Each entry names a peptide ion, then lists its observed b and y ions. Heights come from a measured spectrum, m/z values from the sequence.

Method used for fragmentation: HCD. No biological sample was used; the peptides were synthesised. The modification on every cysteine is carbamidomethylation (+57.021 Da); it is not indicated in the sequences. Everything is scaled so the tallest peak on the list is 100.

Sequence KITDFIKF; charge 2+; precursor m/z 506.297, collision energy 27
166.09, 94 = y1
242.19, 22 = b2
294.18, 66 = y2
458.26, 16 = b4
554.33, 17 = y4
605.33, 26 = b5
718.41, 100 = b6
770.41, 51 = y6
846.51, 22 = b7
883.49, 35 = y7

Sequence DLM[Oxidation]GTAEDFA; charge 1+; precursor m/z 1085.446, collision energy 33
229.12, 29 = b2
237.12, 15 = y2
352.15, 6 = y3
376.15, 100 = b3
433.18, 23 = b4
481.19, 5 = y4
534.22, 36 = b5
552.23, 3 = y5
605.26, 14 = b6
653.28, 3 = y6
710.30, 2 = y7
734.30, 9 = b7
849.33, 5 = b8
857.33, 2 = y8
996.40, 1 = b9

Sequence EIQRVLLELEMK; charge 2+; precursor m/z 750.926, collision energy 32
147.11, 47 = y1
243.13, 16 = b2
278.15, 91 = y2
370.23, 2 = b6++
407.20, 18 = y3
426.77, 5 = b7++
491.29, 23 = b8++
520.28, 27 = y4
527.29, 9 = b4
547.83, 7 = b9++
612.35, 5 = b10++
626.36, 7 = b5
629.86, 4 = y10++
649.32, 14 = y5
686.41, 13 = y11++
739.45, 27 = b6
762.41, 10 = y6
852.53, 28 = b7
875.49, 7 = y7
974.56, 5 = y8
981.57, 84 = b8
1094.66, 37 = b9
1223.70, 100 = b10
1354.74, 27 = b11

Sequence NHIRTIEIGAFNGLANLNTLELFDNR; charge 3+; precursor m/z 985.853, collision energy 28
175.12, 14 = y1
252.11, 21 = b2
289.16, 67 = y2
365.19, 7 = b3
404.19, 19 = y3
432.74, 15 = b7++
489.28, 10 = b8++
517.79, 34 = b9++
521.29, 7 = b4
551.26, 27 = y4
553.31, 45 = b10++
626.84, 17 = b11++
664.34, 37 = y5
683.86, 25 = b12++
712.38, 100 = b13++
735.43, 14 = b6
768.92, 22 = b14++
793.38, 42 = y6
804.44, 15 = b15++
861.46, 21 = b16++
864.47, 34 = b7
906.47, 28 = y7
918.00, 20 = b17++
977.55, 34 = b8
1007.52, 29 = y8
1105.61, 41 = b10
1121.56, 75 = y9
1146.61, 10 = b21++
1234.64, 30 = y10
1252.68, 17 = b11
1348.69, 51 = y11
1352.72, 6 = y24++
1366.72, 10 = b12
1419.72, 45 = y12
1423.74, 6 = b13
1536.83, 10 = b14

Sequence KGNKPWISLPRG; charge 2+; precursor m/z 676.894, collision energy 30
186.12, 2 = b2
300.17, 9 = b3
329.19, 6 = y3
428.26, 34 = b4
442.28, 3 = y4
463.27, 4 = y8++
527.31, 4 = y9++
529.31, 12 = y5
584.34, 11 = y10++
612.85, 6 = y11++
642.39, 6 = y6
824.48, 4 = b7
828.47, 8 = y7
925.53, 100 = y8
1024.59, 2 = b9
1053.62, 5 = y9
1167.66, 1 = y10

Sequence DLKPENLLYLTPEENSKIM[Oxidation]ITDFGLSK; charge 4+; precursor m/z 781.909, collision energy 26
147.11, 6 = y1
229.12, 4 = b2
234.14, 4 = y2
357.21, 3 = b3
404.25, 2 = y4
405.72, 7 = b7++
462.26, 12 = b8++
543.80, 18 = b9++
551.32, 7 = y5
583.31, 2 = b5
600.34, 9 = b10++
608.97, 46 = y16+++
642.66, 13 = y17+++
650.86, 17 = b11++
666.35, 3 = y6
697.35, 9 = b6
699.39, 3 = b12++
735.39, 6 = y13++
767.39, 5 = y7
799.91, 6 = y14++
810.44, 19 = b7
864.43, 6 = y15++
880.48, 2 = y8
912.96, 100 = y16++
923.52, 22 = b8
963.48, 25 = y17++
964.50, 16 = b25+++
1020.02, 12 = y18++
1086.58, 15 = b9
1101.55, 9 = y19++
1199.67, 3 = b10
1300.71, 5 = b11

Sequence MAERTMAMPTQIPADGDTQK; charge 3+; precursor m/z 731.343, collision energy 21
147.11, 1 = y1
203.08, 1 = b2
376.22, 1 = y3
396.18, 1 = b7++
416.20, 52 = y8++
461.70, 2 = b8++
472.74, 4 = y9++
510.23, 3 = b9++
536.77, 1 = y10++
548.27, 2 = y5
560.75, 5 = b10++
587.29, 1 = y11++
624.78, 33 = b11++
635.82, 18 = y12++
663.29, 3 = y6
681.32, 39 = b12++
701.34, 3 = y13++
720.32, 4 = b6
729.85, 1 = b13++
734.33, 3 = y7
791.35, 7 = b7
802.38, 1 = y15++
831.38, 100 = y8
922.39, 35 = b8
944.47, 8 = y9
1072.53, 3 = y10
1120.49, 3 = b10
1173.57, 1 = y11
1248.55, 10 = b11
1270.63, 2 = y12
1361.64, 13 = b12

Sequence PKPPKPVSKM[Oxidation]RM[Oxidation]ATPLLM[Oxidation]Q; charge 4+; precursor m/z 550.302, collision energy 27
147.08, 100 = y1
226.15, 100 = b2
274.68, 4 = b5++
294.11, 39 = y2
323.21, 7 = b3
407.20, 6 = y3
494.28, 2 = b13+++
527.96, 6 = b14+++
546.78, 13 = y9++
550.95, 17 = y14+++
560.31, 6 = b15+++
598.00, 92 = b16+++
617.33, 2 = y5
635.70, 96 = b17+++
658.35, 8 = y17+++
684.71, 31 = b18+++
791.43, 4 = b14++
896.50, 34 = b16++
953.04, 10 = b17++

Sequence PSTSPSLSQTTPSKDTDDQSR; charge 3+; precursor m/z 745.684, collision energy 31
175.12, 3 = y1
185.09, 34 = b2
262.15, 1 = y2
286.14, 10 = b3
373.17, 17 = b4
390.21, 19 = y3
470.22, 1 = b5
482.72, 3 = y8++
505.24, 14 = y4
526.24, 3 = y9++
557.26, 3 = b6
574.76, 25 = y10++
620.26, 3 = y5
625.29, 6 = y11++
670.34, 4 = b7
675.81, 3 = y12++
721.31, 13 = y6
739.84, 4 = y13++
757.37, 2 = b8
757.87, 1 = b15++
783.36, 17 = y14++
836.34, 12 = y7
839.90, 8 = y15++
865.91, 1 = b17++
883.41, 12 = y16++
885.43, 3 = b9
923.42, 10 = b18++
931.94, 100 = y17++
964.43, 4 = y8
975.46, 32 = y18++
986.48, 2 = b10
987.45, 1 = b19++
1025.98, 30 = y19++
1030.97, 1 = b20++
1051.47, 7 = y9
1069.50, 35 = y20++
1087.53, 2 = b11
1148.52, 41 = y10
1249.57, 9 = y11
1350.61, 8 = y12
1478.67, 2 = y13
1565.70, 4 = y14

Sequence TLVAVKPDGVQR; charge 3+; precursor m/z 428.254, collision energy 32
175.12, 5 = y1
215.14, 27 = b2
303.18, 1 = y2
314.21, 2 = b3
336.18, 8 = y6++
385.24, 1 = b4
400.22, 25 = y7++
402.25, 1 = y3
441.26, 1 = b9++
449.76, 3 = y8++
459.27, 30 = y4
485.28, 11 = y9++
534.81, 18 = y10++
574.29, 6 = y5
591.35, 1 = y11++
671.35, 100 = y6
799.44, 11 = y7
898.51, 5 = y8
969.55, 2 = y9

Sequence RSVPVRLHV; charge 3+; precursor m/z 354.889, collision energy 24
118.09, 11 = y1
220.63, 1 = b4++
244.14, 2 = b2
255.15, 2 = y2
343.21, 11 = b3
348.22, 15 = b6++
360.73, 5 = y6++
368.23, 1 = y3
404.76, 14 = b7++
410.26, 1 = y7++
453.78, 1 = y8++
473.29, 100 = b8++
524.33, 3 = y4
539.33, 1 = b5
623.40, 2 = y5
720.45, 4 = y6
808.52, 1 = b7
819.52, 1 = y7
906.55, 1 = y8

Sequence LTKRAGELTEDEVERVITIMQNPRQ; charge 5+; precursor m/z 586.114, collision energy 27
147.08, 34 = y1
200.62, 10 = y3++
215.14, 5 = b2
257.64, 4 = y4++
303.18, 3 = y2
321.67, 6 = y5++
387.19, 8 = y6++
400.23, 74 = y3
435.26, 3 = b8++
485.79, 4 = b9++
514.27, 73 = y4
550.31, 7 = b10++
576.64, 9 = b15+++
607.82, 13 = b11++
609.66, 32 = b16+++
609.98, 28 = y15+++
642.33, 63 = y5
647.35, 34 = b17+++
672.34, 10 = b12++
681.04, 100 = b18+++
718.73, 4 = b19+++
721.88, 5 = b13++
756.44, 4 = b7
762.41, 4 = b20+++
773.37, 18 = y6
792.44, 7 = y13++
913.98, 15 = b16++
914.47, 15 = y15++
970.53, 17 = b17++
1021.05, 43 = b18++
1077.59, 25 = b19++